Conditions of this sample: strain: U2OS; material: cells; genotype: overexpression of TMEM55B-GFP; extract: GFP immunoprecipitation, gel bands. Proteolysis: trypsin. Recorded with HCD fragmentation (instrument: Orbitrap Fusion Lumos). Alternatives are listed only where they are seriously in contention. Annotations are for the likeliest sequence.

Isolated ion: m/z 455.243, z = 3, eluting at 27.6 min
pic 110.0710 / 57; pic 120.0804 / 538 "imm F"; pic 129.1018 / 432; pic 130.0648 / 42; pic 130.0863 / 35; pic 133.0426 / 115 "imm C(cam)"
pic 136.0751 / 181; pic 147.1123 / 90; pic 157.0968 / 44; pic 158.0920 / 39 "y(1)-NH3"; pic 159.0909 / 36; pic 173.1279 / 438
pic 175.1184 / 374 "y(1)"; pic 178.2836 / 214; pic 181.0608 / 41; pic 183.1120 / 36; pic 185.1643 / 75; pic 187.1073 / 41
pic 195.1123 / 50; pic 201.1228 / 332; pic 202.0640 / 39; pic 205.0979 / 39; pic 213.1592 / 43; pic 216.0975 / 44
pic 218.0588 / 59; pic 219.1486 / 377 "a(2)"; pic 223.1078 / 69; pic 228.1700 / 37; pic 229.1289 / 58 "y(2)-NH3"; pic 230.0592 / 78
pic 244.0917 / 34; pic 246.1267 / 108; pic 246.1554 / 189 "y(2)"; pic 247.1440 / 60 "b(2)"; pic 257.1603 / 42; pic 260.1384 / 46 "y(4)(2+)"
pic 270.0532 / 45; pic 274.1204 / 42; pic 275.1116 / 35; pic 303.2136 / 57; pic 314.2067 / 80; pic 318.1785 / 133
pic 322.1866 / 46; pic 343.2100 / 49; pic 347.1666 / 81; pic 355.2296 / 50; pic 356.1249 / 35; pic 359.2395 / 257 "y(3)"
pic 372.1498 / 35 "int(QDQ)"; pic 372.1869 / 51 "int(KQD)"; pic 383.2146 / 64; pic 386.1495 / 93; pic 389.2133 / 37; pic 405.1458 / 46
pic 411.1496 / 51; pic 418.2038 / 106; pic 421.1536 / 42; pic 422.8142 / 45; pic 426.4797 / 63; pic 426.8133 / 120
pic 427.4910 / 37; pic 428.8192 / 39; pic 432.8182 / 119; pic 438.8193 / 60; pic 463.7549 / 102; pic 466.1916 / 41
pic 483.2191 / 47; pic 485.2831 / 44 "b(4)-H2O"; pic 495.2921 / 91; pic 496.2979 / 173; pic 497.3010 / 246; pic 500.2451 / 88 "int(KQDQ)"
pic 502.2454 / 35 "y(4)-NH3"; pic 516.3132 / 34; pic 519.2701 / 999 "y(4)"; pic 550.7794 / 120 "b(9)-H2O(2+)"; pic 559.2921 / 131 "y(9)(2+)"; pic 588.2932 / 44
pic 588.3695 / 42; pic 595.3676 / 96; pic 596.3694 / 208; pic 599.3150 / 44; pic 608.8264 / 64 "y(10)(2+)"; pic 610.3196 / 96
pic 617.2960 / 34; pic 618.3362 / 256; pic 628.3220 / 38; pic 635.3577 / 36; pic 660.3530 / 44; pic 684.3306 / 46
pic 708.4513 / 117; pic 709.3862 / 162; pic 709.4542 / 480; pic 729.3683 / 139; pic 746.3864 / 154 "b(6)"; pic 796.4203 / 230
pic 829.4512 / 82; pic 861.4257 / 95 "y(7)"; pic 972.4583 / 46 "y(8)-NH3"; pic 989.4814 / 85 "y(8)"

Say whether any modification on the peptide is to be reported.
Yes, the peptide is modified: carbamidomethylation on C8.

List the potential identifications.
{"FVKQDQVC(cam)IAR": "very strong, 99%"}

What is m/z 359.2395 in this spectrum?
mz=359.2395; ion=y(3); description=the last 3 residues (IAR), charge 1+

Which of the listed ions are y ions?
y1, y2, y3, y4, y7, y8, y9 and y10.

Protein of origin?
Eukaryotic peptide chain release factor GTP-binding subunit ERF3B (GSPT2, Q8IYD1), residues 575 to 585 (other genes whose proteins hold it: 1).

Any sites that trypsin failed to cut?
1 (after K3).